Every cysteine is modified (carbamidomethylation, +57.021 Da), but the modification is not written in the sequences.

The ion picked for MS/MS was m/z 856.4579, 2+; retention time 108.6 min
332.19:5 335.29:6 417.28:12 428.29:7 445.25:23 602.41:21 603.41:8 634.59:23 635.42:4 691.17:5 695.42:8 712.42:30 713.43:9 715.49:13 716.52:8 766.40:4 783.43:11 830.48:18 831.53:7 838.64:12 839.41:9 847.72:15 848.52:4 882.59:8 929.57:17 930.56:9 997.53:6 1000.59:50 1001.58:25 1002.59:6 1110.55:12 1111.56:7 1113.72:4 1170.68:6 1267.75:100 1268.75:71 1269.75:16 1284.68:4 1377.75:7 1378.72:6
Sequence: GCNLPGIAVDLPAVSTK [0.99]
Elemental formula: C74H126N20O24S
Calculated mass: 1710.8975 Da
Mass error: +2.2 ppm
Matched intensity: 90%
Measured neutral mass: 1710.901 Da
Stretches of unproven order: G1-N3, P12-V14, S15-K17
Interpreted peaks: y13+ = 1267.75, y13+ 13C = 1268.75, y10+ = 1000.59, b7+ = 712.42, y10+ 13C = 1001.58, b4+ = 445.25, y13++ = 634.59, y6+ = 602.41, y8+ = 830.48, y9+ = 929.57, precursor-H2O++ = 847.72, y7+ = 715.49, b11+ = 1110.55, a4+ or y4-NH3+ = 417.28, b8+ = 783.43, b7+ 13C = 713.43, y9+ 13C = 930.56, b7-NH3+ = 695.42, y6+ 13C = 603.41, b9+ = 882.59, b14+ = 1377.75, b4-NH3+ = 428.29, b11+ 13C = 1111.56, y8+ 13C = 831.53, b10+ = 997.53, b14+ 13C = 1378.72, y3+ = 335.29, y12+ = 1170.68, y14++ = 691.17, b3+ = 332.19, b8-NH3+ = 766.40, y11+ = 1113.72

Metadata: The specimen is from Magallana gigas. Sample conditions: material: gill mitochondria; extract: phosphoprotein-enriched mitochondrial proteins. Peptides were generated by digestion with trypsin. Note that fragmentation was by CID. MS2 resolution: low (0.5 m/z tolerance).